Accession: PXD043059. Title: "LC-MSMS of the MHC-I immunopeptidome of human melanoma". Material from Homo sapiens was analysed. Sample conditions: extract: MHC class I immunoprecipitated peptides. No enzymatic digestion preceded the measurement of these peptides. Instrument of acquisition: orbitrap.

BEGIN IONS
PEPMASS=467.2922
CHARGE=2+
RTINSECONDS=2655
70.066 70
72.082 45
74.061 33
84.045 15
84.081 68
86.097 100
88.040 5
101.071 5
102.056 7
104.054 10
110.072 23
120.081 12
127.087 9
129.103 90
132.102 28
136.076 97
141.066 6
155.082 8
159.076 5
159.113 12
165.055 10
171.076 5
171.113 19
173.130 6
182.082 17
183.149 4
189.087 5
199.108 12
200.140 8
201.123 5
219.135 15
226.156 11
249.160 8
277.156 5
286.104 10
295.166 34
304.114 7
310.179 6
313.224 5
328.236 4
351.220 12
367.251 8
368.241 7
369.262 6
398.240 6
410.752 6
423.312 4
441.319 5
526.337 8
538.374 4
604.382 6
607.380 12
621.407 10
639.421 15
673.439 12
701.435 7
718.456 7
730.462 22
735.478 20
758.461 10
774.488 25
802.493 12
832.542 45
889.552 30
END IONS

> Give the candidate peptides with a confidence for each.
#1 TPKAKIYL | secure, 99%

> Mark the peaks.
86.097 imm. L/I; 136.076 imm. Y; 70.066 imm. P; 84.081 imm. K-NH3; 295.166 y2; 74.061 a1; 132.102 y1; 735.478 y6; 171.113 a2; 639.421 b6; 199.108 b2; 607.380 y5; 226.156 internal PK; 621.407 b6-H2O; 200.140 internal KA; 526.337 b5; 701.435 internal PKAKIY; 718.456 y6-NH3; 368.241 y6²⁺; 310.179 b3-NH3; 398.240 b4; 441.319 internal KAKI; 277.156 y2-H2O; 313.224 internal AKI; 538.374 internal PKAKI; 328.236 internal KAK

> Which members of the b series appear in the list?
b2, b4, b5 and b6.

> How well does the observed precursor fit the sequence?
Since the calculated m/z is 467.2920, the error works out to +0.4 ppm.

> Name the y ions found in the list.
y1, y2, y5 and y6.

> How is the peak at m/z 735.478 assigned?
The ion y6 accounts for m/z 735.478: the last 6 residues (KAKIYL), charge 1+.